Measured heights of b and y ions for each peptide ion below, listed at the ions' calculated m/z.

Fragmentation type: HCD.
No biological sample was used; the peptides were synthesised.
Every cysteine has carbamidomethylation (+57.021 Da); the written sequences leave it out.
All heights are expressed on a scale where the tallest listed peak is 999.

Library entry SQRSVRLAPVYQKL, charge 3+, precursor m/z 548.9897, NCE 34
132.102 54 y1
216.098 22 b2
260.197 291 y2
357.704 73 b6^2+
372.199 28 b3
374.224 11 y6^2+
388.255 17 y3
414.246 20 b7^2+
449.764 238 b8^2+
459.231 7 b4
498.291 75 b9^2+
547.825 999 b10^2+
551.319 10 y4
558.299 7 b5
629.357 891 b11^2+
637.385 5 y11^2+
650.387 7 y5
693.386 737 b12^2+
714.401 5 b6
747.440 12 y6
757.434 106 b13^2+
818.477 4 y7
827.485 3 b7
898.522 5 b8
1094.643 10 b10
1257.706 15 b11

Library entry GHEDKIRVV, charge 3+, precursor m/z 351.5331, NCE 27
118.086 82 y1
195.088 679 b2
217.155 41 y2
220.082 5 b4^2+
243.674 56 y4^2+
284.130 29 b5^2+
307.721 175 y5^2+
324.130 284 b3
340.672 40 b6^2+
365.235 161 y6^2+
373.256 878 y3
418.722 210 b7^2+
429.756 193 y7^2+
439.157 355 b4
468.257 91 b8^2+
486.340 999 y4
498.285 141 y8^2+
567.252 115 b5
614.435 54 y5
680.336 6 b6
729.462 30 y6
858.504 14 y7

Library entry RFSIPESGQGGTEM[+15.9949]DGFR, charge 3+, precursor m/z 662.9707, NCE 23
175.119 38 y1
379.209 53 y3
409.214 59 b7^2+
436.184 58 y7^2+
464.695 66 y8^2+
493.206 238 y9^2+
501.754 73 b9^2+
504.293 999 b4
530.265 357 b10^2+
585.746 61 y11^2+
629.262 181 y12^2+
641.271 185 y5
730.388 523 b6
742.310 478 y14^2+
770.314 266 y6
817.420 225 b7
871.361 169 y7
874.442 254 b8
928.383 370 y8
985.404 689 y9
1002.500 374 b9
1059.522 137 b10

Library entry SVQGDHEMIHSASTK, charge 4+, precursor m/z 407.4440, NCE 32
147.113 616 y1
187.108 416 b2
248.160 237 y2
315.166 33 b3
315.664 459 y6^2+
335.193 298 y3
372.206 56 y7^2+
380.854 162 y10^3+
406.230 211 y4
437.726 48 y8^2+
438.203 186 y12^3+
460.538 24 b13^3+
493.262 999 y5
570.777 183 y10^2+
628.290 28 y11^2+
630.321 462 y6
656.801 117 y12^2+
743.405 81 y7
874.445 96 y8
1003.488 67 y9

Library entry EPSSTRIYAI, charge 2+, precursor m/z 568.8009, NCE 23
132.102 788 y1
203.139 999 y2
227.103 30 b2
366.202 219 y3
412.237 13 y7^2+
455.753 84 y8^2+
467.735 23 b8^2+
479.286 39 y4
503.254 102 b9^2+
504.280 150 y9^2+
635.388 132 y5
658.315 6 b6
736.435 160 y6
771.400 43 b7
823.467 124 y7
910.499 239 y8
934.463 79 b8
1005.500 74 b9

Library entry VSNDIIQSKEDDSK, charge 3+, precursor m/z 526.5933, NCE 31
147.113 68 y1
187.108 211 b2
234.145 432 y2
349.172 77 y3
404.688 13 y7^2+
416.178 47 b4
464.199 49 y4
468.717 56 y8^2+
525.259 235 y9^2+
529.262 9 b5
581.801 201 y10^2+
593.241 66 y5
639.315 194 y11^2+
696.336 475 y12^2+
721.336 87 y6
739.852 999 y13^2+
808.368 294 y7
936.427 249 y8
1049.511 373 y9
1162.595 48 y10
1277.622 31 y11

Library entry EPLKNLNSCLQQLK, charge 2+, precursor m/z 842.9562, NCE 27
147.113 100 y1
260.197 268 y2
388.255 114 y3
468.282 118 b4
516.314 94 y4
673.366 734 y11^2+
713.361 92 b12^2+
729.909 315 y12^2+
769.903 102 b13^2+
778.435 824 y13^2+
789.429 125 y6
876.461 342 y7
990.504 555 y8
1103.588 393 y9
1217.631 999 y10
1345.726 137 y11

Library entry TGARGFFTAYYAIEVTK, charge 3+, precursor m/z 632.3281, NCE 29
147.113 213 y1
159.076 33 b2
248.160 150 y2
347.229 141 y3
369.190 44 b7^2+
412.232 121 y7^2+
419.714 110 b8^2+
455.233 143 b9^2+
476.271 237 y4
493.763 41 y8^2+
536.764 91 b10^2+
589.356 409 y5
590.305 67 b6
618.296 61 b11^2+
653.340 29 y11^2+
660.393 962 y6
737.373 250 b7
755.385 33 y13^2+
823.456 998 y7
833.435 27 y14^2+
838.421 254 b8
909.458 999 b9
986.519 482 y8
1057.556 175 y9
1072.521 393 b10
1158.604 34 y10

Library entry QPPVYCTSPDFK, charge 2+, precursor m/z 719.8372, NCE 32
147.113 312 y1
226.119 55 b2
294.181 966 y2
409.208 68 y3
427.689 16 y7^2+
506.261 934 y4
509.221 24 y8^2+
585.303 19 b5
593.293 386 y5
607.282 216 y10^2+
655.808 123 y11^2+
694.341 366 y6
854.371 843 y7
1017.435 954 y8
1116.503 150 y9
1213.556 999 y10

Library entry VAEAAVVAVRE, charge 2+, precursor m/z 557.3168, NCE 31
148.060 11 y1
171.113 683 b2
287.171 11 y5^2+
300.155 394 b3
304.162 116 y2
336.706 16 y6^2+
371.193 277 b4
403.230 155 y3
442.230 340 b5
472.264 10 y9^2+
474.267 527 y4
483.790 9 b10^2+
507.783 5 y10^2+
541.298 159 b6
573.336 999 y5
640.366 26 b7
672.404 741 y6
711.404 17 b8
743.441 665 y7
814.478 519 y8
943.521 391 y9
966.573 6 b10
1014.558 151 y10

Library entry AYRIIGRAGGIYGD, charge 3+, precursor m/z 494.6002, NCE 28
134.045 361 y1
191.066 397 y2
354.130 90 y3
391.209 7 b3
415.753 9 b7^2+
479.783 7 b9^2+
504.293 3 b4
508.293 70 b10^2+
564.835 824 b11^2+
617.377 2 b5
646.367 999 b12^2+
674.878 623 b13^2+
865.416 3 y9

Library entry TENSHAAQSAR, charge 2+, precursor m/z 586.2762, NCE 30
175.119 126 y1
231.098 287 b2
345.140 230 b3
370.694 355 y7^2+
414.210 416 y8^2+
461.247 129 y4
471.231 814 y9^2+
532.284 620 y5
535.752 319 y10^2+
569.231 197 b5
603.321 999 y6
640.269 141 b6
740.380 483 y7
827.412 664 y8
941.455 347 y9
997.433 76 b10

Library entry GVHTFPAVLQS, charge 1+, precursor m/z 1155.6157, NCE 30
234.108 77 y2
294.156 578 b3
347.193 108 y3
395.204 999 b4
446.261 39 y4
542.272 906 b5
614.351 861 y6
639.325 71 b6
710.362 314 b7
761.419 267 y7
809.430 606 b8
862.467 37 y8
922.515 421 b9
999.526 206 y9
1050.573 256 b10

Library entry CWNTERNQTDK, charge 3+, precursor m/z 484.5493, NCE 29
147.113 157 y1
262.140 56 y2
347.117 95 b2
363.187 58 y3
381.199 55 y6^2+
445.720 71 y7^2+
496.244 221 y8^2+
553.265 999 y9^2+
646.305 345 y10^2+
761.390 15 y6